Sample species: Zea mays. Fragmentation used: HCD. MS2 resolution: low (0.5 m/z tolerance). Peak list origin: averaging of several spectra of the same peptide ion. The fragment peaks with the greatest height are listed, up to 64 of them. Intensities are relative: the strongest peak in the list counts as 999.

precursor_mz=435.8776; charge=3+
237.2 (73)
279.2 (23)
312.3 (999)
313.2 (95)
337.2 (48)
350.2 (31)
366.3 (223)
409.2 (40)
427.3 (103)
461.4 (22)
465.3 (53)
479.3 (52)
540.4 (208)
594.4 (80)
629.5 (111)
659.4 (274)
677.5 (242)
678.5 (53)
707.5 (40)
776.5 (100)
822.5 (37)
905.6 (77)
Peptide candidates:
  GDDIEVHLDHR (secure, 99%)
Modifications: none; Elemental formula: C54H84N18O20; Backbone bonds with an ion: 6 of 10
Peak annotations: 312.3 = y2; 427.3 = y3; 540.4 = y4; 677.5 = y5; 776.5 = y6; 905.6 = y7; 629.5 = b6; 409.2 = y3-18; 659.4 = y5-18; 678.5 = y5 13C